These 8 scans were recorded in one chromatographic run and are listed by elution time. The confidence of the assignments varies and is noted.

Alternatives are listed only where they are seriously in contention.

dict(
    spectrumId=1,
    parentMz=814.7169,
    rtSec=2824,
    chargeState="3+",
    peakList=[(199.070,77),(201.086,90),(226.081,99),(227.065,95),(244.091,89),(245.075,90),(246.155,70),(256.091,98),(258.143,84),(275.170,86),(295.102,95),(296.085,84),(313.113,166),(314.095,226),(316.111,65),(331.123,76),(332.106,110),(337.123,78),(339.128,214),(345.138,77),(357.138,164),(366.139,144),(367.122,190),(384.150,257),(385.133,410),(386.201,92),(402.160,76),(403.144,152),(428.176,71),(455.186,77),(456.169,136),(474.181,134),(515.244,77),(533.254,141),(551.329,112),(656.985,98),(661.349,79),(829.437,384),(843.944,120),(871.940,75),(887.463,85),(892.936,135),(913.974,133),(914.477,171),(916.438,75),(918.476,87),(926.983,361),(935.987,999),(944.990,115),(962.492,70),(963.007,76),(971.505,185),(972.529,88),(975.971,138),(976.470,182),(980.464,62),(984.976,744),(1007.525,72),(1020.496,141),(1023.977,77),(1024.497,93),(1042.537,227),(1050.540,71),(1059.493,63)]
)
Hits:
  ENSAAPSPIRPHSTS[Phospho]PAKEEQK picked at isotope +1	moderate, 70%
  ENSAAPSPIRPHS[Phospho]TSPAKEEQK picked at isotope +1	very low, 10%
  ENSAAPSPIRPHST[Phospho]SPAKEEQK picked at isotope +1	very low, 5%
Too few site-determining ions to place the modification firmly.
Protein match: Paralemmin-1 (Palm, Q920Q0)
Organism: Rattus norvegicus
Fragment assignments for the leading candidate: 275.170 (y2+), 533.254 (y4+), 661.349 (y5+), 829.437 (y7+), 892.936 (y15++), 984.976 (y17++), 1020.496 (y18++), 244.091 (b2+), 331.123 (b3+), 402.160 (b4+), 258.143 (y2-NH3+), 386.201 (y3-H2O+), 515.244 (y4-H2O+), 843.944 (y15-H3PO4++), 887.463 (y16-H3PO4++), 935.987 (y17-H3PO4++), 975.971 (y17-H2O++), 976.470 (y17-NH3++), 971.505 (y18-H3PO4++), 1050.540 (y20-H3PO4++), 226.081 (b2-H2O+), 227.065 (b2-NH3+), 313.113 (b3-H2O+), 314.095 (b3-NH3+), 384.150 (b4-H2O+), 385.133 (b4-NH3+), 455.186 (b5-H2O+), 456.169 (b5-NH3+), 551.329 (internal-PSPIR)

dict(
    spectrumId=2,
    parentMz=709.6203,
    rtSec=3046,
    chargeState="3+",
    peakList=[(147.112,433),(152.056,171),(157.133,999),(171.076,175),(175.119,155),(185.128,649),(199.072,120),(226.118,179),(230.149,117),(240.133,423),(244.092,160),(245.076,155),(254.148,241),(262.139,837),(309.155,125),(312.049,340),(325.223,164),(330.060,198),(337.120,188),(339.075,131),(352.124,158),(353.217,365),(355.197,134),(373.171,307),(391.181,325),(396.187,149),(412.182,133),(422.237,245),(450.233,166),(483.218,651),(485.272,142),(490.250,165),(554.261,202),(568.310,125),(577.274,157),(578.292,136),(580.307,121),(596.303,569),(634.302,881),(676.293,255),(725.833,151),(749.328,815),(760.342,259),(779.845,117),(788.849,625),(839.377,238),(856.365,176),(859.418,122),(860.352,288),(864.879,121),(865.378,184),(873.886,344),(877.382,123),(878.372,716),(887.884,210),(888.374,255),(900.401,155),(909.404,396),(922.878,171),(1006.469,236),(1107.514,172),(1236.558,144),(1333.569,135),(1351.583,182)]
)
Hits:
  LAS[Phospho]T[Phospho]GSVDETKEN[Deamidated]GSVEDK	high, 90%
Backbone bonds with an ion: 14 of 18
Protein match: BTB/POZ domain-containing protein 8 (Btbd8, D4A0X3)
Organism: Rattus norvegicus
Stretches of unproven order: L1-A2, T4-S6, G14-S15
Fragment assignments: 147.112 (y1+), 262.139 (y2+), 391.181 (y3+), 490.250 (y4+), 634.302 (y6+), 749.328 (y7+), 878.372 (y8+), 1006.469 (y9+), 1107.514 (y10+), 554.261 (y10++), 1236.558 (y11+), 1351.583 (y12+), 676.293 (y12++), 725.833 (y13++), 185.128 (b2+), 352.124 (b3+), 373.171 (y3-H2O+), 1333.569 (y12-H2O+), 760.342 (y14-H2O++), 788.849 (y15-H2O++), 839.377 (y16-H3PO4++), 922.878 (y17-H3PO4++), 254.148 (b3-H3PO4+), 157.133 (a2+), 230.149 (internal-TK), 245.076 (internal-DE)

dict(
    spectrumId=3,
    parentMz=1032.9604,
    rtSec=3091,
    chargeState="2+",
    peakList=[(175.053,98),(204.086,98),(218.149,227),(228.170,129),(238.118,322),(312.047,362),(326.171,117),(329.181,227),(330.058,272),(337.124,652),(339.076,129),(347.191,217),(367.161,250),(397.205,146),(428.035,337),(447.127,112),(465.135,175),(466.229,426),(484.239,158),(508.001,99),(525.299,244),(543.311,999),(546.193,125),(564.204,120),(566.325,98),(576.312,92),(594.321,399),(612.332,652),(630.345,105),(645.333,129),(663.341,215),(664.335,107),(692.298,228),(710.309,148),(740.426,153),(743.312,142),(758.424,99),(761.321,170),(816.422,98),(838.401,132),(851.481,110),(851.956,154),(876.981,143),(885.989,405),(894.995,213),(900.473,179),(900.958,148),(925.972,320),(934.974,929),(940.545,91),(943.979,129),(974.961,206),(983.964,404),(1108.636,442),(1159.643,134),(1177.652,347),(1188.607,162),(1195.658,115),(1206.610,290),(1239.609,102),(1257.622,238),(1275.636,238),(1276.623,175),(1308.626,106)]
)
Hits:
  S[Phospho]PAEVKS[Phospho]PATVKS[Phospho]PVEAK	very high, 98%
Backbone bonds with an ion: 9 of 17
Protein match: Neurofilament heavy polypeptide (Nefh, P16884)
Organism: Rattus norvegicus
Stretches of unproven order: S1-E4, P8-V11, P14-V15, A17-K18
Fragment assignments: 218.149 (y2+), 347.191 (y3+), 543.311 (y5+), 710.309 (y6+), 838.401 (y7+), 1206.610 (y11+), 465.135 (b4+), 564.204 (b5+), 692.298 (b6+), 329.181 (y3-H2O+), 525.299 (y5-H2O+), 612.332 (y6-H3PO4+), 740.426 (y7-H3PO4+), 940.545 (y9-H3PO4+), 1108.636 (y11-H3PO4+), 1188.607 (y11-H2O+), 1275.636 (y12-H3PO4+), 816.422 (y15-H3PO4++), 900.473 (y17-H3PO4++), 238.118 (b3-H3PO4+), 367.161 (b4-H3PO4+), 447.127 (b4-H2O+), 466.229 (b5-H3PO4+), 546.193 (b5-H2O+), 594.321 (b6-H3PO4+), 761.321 (b7-H3PO4+), 1257.622 (b12-H3PO4+), 983.964 (prec-H3PO4++), 228.170 (internal-VK), 326.171 (internal-PVE), 397.205 (internal-PAEV)

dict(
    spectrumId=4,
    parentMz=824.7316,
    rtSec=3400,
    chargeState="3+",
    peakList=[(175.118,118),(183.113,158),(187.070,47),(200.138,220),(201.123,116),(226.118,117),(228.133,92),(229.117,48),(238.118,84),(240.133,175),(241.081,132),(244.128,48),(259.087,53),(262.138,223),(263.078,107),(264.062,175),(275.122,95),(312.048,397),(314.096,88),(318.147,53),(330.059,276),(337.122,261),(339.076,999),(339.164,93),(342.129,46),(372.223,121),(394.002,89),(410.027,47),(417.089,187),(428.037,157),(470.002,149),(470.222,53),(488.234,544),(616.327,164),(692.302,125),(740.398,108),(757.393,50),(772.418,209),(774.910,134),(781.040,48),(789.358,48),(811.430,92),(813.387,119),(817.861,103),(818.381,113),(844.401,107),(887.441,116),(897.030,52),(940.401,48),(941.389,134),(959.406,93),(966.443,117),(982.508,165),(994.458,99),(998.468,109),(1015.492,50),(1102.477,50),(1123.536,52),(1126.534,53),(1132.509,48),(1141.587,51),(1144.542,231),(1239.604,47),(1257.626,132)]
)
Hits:
  QVEKNDEDQKIEQDGVKPEDK picked at isotope +1	low, 60%
  QVEKN[Deamidated]DEDQKIEQDGVKPEDK	very low, 20%
Fragment assignments for the leading candidate: 262.138 (y2+), 488.234 (y4+), 616.327 (y5+), 772.418 (y7+), 887.441 (y8+), 1015.492 (y9+), 1144.542 (y10+), 1257.626 (y11+), 757.393 (y13++), 228.133 (b2+), 244.128 (y2-H2O+), 470.222 (y4-H2O+), 998.468 (y9-NH3+), 1126.534 (y10-H2O+), 339.164 (b3-H2O+), 940.401 (b8-H2O+), 200.138 (a2+), 342.129 (internal-PED)

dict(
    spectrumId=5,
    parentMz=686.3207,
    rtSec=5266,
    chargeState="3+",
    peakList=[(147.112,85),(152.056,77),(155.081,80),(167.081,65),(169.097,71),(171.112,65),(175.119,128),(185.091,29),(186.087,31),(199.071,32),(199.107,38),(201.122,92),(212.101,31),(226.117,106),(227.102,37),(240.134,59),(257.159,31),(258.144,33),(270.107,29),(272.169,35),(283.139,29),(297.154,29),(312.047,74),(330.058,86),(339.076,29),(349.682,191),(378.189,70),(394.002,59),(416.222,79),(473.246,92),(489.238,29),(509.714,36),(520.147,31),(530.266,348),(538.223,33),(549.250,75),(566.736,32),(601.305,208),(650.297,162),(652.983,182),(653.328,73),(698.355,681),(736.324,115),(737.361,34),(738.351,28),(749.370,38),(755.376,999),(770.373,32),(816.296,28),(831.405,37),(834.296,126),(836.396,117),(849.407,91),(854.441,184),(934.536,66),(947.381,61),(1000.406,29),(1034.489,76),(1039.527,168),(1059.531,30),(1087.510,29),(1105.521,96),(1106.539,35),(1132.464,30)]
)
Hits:
  N[Deamidated]GS[Phospho]PTPAGALAGGAVGPAGGPGSR	high, 90%
Backbone bonds with an ion: 12 of 23
Protein match: Family with sequence similarity 117, member B (Fam117b, F1M8D5)
Organism: Rattus norvegicus
Stretches of unproven order: N1-A9, P21-S23
Fragment assignments: 175.119 (y1+), 416.222 (y4+), 473.246 (y5+), 530.266 (y6+), 601.305 (y7+), 698.355 (y8+), 349.682 (y8++), 755.376 (y9+), 378.189 (y9++), 854.441 (y10+), 1039.527 (y13+), 834.296 (b9+), 947.381 (b10+), 1132.464 (b13+), 737.361 (y9-H2O+), 738.351 (y9-NH3+), 520.147 (b5-H2O+), 736.324 (b9-H3PO4+), 816.296 (b9-H2O+), 849.407 (b10-H3PO4+), 1000.406 (b11-H2O+), 1034.489 (b13-H3PO4+), 1105.521 (b14-H3PO4+), 155.081 (internal-GP), 169.097 (internal-PA), 171.112 (internal-AV), 186.087 (internal-AGG), 199.107 (internal-PT), 212.101 (internal-GGP), 226.117 (internal-PAG), 283.139 (internal-GPAG), 297.154 (internal-PAGA)

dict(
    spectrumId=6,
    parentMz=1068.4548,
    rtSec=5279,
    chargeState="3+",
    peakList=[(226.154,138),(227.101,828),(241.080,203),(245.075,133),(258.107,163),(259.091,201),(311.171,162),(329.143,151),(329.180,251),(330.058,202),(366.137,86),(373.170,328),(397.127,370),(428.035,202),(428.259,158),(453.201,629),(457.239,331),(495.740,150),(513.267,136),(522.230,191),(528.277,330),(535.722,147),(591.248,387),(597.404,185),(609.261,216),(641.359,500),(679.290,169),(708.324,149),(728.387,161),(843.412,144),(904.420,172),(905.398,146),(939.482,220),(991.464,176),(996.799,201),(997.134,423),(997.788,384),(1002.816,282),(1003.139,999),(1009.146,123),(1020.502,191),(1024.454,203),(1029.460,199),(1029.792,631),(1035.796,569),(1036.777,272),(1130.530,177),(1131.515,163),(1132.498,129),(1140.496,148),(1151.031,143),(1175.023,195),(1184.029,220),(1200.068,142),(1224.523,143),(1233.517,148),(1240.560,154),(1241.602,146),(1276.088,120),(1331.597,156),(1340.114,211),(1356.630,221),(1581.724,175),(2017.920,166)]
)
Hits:
  KAEGAALSN[Deamidated]AT[Phospho]GAVESTSQAGDRGSVSS[Phospho]YDR	very low, 25%
  KAEGAALSNATGAVESTSQAGDRGS[Phospho]VSS[Phospho]YDR picked at isotope +1	very low, 25%
  KAEGAALSNATGAVESTS[Phospho]QAGDRGSVSS[Phospho]YDR picked at isotope +1	very low, 10%
  KAEGAALSNATGAVES[Phospho]TSQAGDRGSVSS[Phospho]YDR picked at isotope +1	very low, 10%
Fragment assignments for the leading candidate: 453.201 (y3+), 329.180 (b3+), 457.239 (b5+), 528.277 (b6+), 641.359 (b7+), 728.387 (b8+), 843.412 (b9+), 522.230 (y4-H3PO4+), 609.261 (y5-H3PO4+), 708.324 (y6-H3PO4+), 311.171 (b3-H2O+), 1200.068 (b26-H3PO4++), 1240.560 (b26-NH3++), 1035.796 (prec-H3PO4+++), 258.107 (internal-AEG), 329.143 (internal-AEGA)

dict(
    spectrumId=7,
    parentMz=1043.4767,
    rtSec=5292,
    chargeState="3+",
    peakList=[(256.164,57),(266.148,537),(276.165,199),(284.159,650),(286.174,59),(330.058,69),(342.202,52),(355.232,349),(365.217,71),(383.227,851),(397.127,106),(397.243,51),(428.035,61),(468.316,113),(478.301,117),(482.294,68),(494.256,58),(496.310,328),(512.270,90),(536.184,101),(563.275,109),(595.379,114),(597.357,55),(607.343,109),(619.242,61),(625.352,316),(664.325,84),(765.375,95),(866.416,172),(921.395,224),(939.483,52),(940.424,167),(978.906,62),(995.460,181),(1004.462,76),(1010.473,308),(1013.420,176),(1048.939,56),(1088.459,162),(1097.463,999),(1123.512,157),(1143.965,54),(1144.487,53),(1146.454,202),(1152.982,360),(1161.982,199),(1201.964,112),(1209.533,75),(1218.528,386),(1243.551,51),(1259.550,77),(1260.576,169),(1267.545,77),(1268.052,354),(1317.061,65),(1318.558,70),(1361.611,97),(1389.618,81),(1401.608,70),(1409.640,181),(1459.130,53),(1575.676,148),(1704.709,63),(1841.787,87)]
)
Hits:
  VIPSVVIEPAS[Phospho]N[Deamidated]HEGEEHQETTTGTETR	high, 90%
Backbone bonds with an ion: 17 of 27
Protein match: Amphiphysin (Amph, O08838)
Organism: Rattus norvegicus
Stretches of unproven order: V1-S4, I7-E8, P9-S11, G15-E16, G24-E26, T27-R28
Fragment assignments: 276.165 (y2+), 563.275 (y5+), 664.325 (y6+), 765.375 (y7+), 866.416 (y8+), 995.460 (y9+), 1123.512 (y10+), 1260.576 (y11+), 1389.618 (y12+), 1575.676 (y14+), 1704.709 (y15+), 1841.787 (y16+), 921.395 (y16++), 978.906 (y17++), 1146.454 (y20++), 397.243 (b4+), 496.310 (b5+), 595.379 (b6+), 1243.551 (y11-NH3+), 1013.420 (y18-H3PO4++), 1048.939 (y19-H3PO4++), 1097.463 (y20-H3PO4++), 1161.982 (y21-H3PO4++), 1201.964 (y21-H2O++), 1218.528 (y22-H3PO4++), 1268.052 (y23-H3PO4++), 1409.640 (y26-H3PO4++), 478.301 (b5-H2O+), 468.316 (a5+), 266.148 (internal-PSV-H2O), 284.159 (internal-PSV), 286.174 (internal-SVV), 342.202 (internal-VIE), 383.227 (internal-PSVV), 625.352 (internal-PSVVIE)

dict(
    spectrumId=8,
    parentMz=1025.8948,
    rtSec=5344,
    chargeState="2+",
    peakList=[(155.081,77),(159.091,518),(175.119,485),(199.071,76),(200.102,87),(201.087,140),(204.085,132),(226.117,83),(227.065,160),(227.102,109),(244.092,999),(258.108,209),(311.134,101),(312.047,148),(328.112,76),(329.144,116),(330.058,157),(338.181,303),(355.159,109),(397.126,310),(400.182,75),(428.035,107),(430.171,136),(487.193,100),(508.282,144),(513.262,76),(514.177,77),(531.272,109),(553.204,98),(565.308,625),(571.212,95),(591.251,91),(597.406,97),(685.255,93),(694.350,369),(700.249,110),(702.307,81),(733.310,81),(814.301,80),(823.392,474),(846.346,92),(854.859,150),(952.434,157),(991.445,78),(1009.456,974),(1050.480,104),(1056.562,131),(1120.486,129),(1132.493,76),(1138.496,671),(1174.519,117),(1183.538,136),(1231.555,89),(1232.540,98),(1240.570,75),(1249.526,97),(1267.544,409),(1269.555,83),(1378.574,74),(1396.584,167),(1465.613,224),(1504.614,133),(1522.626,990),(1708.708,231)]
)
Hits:
  DQWGS[Phospho]EEEGEEEGGIYR picked at isotope +1	very high, 99%
Backbone bonds with an ion: 14 of 16
Protein match: CDC42 effector protein (Rho GTPase binding) 4 (Predicted), isoform CRA_a (Cdc42ep4, A0A8I5Y758)
Organism: Rattus norvegicus
Stretches of unproven order: D1-Q2, G14-I15
Fragment assignments: 175.119 (y1+), 338.181 (y2+), 508.282 (y4+), 565.308 (y5+), 694.350 (y6+), 823.392 (y7+), 952.434 (y8+), 1009.456 (y9+), 1138.496 (y10+), 1267.544 (y11+), 1396.584 (y12+), 244.092 (b2+), 430.171 (b3+), 487.193 (b4+), 991.445 (y9-H2O+), 1120.486 (y10-H2O+), 1249.526 (y11-H2O+), 1378.574 (y12-H2O+), 1465.613 (y13-H3PO4+), 733.310 (y13-H3PO4++), 1522.626 (y14-H3PO4+), 1708.708 (y15-H3PO4+), 854.859 (y15-H3PO4++), 227.065 (b2-NH3+), 685.255 (b6-H3PO4+), 814.301 (b7-H3PO4+), 159.091 (Imm-W)

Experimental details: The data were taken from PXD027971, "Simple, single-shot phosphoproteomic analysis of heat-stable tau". The study's record names Macaca mulatta and Rattus norvegicus. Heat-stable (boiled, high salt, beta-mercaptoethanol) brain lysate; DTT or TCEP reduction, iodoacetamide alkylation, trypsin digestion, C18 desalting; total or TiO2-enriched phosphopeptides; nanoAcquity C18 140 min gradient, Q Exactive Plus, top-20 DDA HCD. Proteolysis: trypsin.